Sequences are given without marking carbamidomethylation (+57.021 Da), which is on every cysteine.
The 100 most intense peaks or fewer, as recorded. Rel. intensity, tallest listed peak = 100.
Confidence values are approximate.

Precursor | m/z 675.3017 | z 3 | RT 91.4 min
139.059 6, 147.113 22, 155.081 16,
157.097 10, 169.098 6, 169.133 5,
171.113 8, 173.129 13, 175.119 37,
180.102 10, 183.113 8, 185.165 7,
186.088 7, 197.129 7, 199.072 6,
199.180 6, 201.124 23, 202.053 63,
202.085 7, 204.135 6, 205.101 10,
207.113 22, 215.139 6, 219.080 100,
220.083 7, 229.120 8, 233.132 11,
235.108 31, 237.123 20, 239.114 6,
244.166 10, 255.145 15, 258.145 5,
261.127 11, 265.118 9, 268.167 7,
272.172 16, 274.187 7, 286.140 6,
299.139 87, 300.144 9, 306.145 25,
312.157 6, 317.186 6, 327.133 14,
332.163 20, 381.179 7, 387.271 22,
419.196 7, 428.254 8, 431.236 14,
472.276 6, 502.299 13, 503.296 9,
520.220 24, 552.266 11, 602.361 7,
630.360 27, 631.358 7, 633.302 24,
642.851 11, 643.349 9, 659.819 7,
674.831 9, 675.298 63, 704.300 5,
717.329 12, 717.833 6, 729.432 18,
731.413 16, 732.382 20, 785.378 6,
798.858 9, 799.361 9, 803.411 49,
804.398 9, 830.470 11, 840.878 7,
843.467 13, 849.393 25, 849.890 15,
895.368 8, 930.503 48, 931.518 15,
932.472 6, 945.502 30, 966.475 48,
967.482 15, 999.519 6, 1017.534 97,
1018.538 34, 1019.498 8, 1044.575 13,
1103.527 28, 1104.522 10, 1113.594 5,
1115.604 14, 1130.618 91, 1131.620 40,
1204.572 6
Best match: no peptide assigned

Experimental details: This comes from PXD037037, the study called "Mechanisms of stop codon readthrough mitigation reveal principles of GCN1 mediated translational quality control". Species listed for the study: Caenorhabditis elegans and Homo sapiens. Proteolytic enzyme: trypsin. Instrument and fragmentation method: Q Exactive HF, HCD.